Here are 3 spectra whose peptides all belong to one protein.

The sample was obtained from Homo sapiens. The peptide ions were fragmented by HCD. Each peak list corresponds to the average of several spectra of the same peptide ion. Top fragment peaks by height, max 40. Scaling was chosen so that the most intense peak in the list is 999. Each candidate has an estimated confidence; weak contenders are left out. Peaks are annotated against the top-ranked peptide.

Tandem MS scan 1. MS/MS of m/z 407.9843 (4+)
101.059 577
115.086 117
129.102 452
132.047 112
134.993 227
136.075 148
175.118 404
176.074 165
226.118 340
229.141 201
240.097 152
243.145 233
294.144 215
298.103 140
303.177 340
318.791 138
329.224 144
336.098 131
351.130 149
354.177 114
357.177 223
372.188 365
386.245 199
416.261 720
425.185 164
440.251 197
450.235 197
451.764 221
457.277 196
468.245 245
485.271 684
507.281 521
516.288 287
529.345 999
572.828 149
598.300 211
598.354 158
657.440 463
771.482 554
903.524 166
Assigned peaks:
175.118  y1 +R
303.177  y2 +Q
416.261  y3 +I
529.345  y4 +L
657.440  y5 +K
329.224  y5²⁺
771.482  y6 +N
386.245  y6²⁺
451.764  y7²⁺ +M
516.288  y8²⁺ +E
572.828  y9²⁺ +L
243.145  b2 +KN
372.188  b3 +E
485.271  b4 +I
598.354  b5 +L
507.281  y8-H2O²⁺
226.118  b2-NH3
354.177  b3-H2O
468.245  b4-NH3
457.277  a4
357.177  internal NEI
Top hit: KNEILEMNKLIQR [high, 99%]

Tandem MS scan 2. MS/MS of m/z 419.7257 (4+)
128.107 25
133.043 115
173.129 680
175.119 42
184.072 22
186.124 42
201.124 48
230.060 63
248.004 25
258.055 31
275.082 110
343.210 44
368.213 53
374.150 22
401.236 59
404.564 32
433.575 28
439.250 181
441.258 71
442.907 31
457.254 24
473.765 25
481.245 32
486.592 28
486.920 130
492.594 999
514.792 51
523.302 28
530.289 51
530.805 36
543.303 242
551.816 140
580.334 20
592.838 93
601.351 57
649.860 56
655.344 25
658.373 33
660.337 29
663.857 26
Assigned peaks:
175.119  y1 +R
343.210  y6²⁺
523.302  y9²⁺ +FGR
551.816  y10²⁺ +G
368.213  y10³⁺
601.351  y11²⁺ +V
401.236  y11³⁺
658.373  y12²⁺ +N
439.250  y12³⁺
492.594  y13³⁺ +C[Carbamidomethyl]
530.289  y14³⁺ +L
201.124  b2 +SL
441.258  y8-NH3²⁺
514.792  y9-NH3²⁺
543.303  y10-NH3²⁺
592.838  y11-NH3²⁺
649.860  y12-NH3²⁺
173.129  a2
275.082  internal C[Carbamidomethyl]N
374.150  internal C[Carbamidomethyl]NV
133.043  imm C(cam)
Top hit: SLC[Carbamidomethyl]NVGFGRPRVASR [high, 99%]

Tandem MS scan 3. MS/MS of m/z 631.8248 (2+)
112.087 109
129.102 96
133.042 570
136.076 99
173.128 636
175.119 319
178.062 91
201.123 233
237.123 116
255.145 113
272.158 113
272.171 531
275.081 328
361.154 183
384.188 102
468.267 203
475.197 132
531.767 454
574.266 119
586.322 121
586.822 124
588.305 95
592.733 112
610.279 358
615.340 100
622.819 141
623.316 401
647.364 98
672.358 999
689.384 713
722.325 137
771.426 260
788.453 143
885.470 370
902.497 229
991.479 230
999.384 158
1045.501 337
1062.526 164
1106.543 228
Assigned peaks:
175.119  y1 +R
272.171  y2 +P
689.384  y6
788.453  y7 +V
902.497  y8 +N
1062.526  y9 +C[Carbamidomethyl]
531.767  y9²⁺
588.305  y10²⁺ +L
201.123  b2 +SL
361.154  b3 +C[Carbamidomethyl]
475.197  b4 +N
574.266  b5 +V
991.479  b9
255.145  y2-NH3
468.267  y4-NH3
615.340  y5-NH3
672.358  y6-NH3
771.426  y7-NH3
885.470  y8-NH3
1045.501  y9-NH3
173.128  a2
622.819  parent-H2O²⁺
623.316  parent-NH3²⁺
275.081  internal C[Carbamidomethyl]N
112.087  imm R-NH3
133.042  imm C(cam)
Top hit: SLC[Carbamidomethyl]NVGFGRPR [high, 99%]

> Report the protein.
Keratin, type II cuticular Hb2 (KRT82, Q9NSB4).

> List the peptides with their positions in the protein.
SLCNVGFGRPR (56-66), SLCNVGFGRPRVASR (56-70), KNEILEMNKLIQR (333-345).

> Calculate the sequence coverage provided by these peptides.
They cover 5% of the protein, 28 of its 513 residues.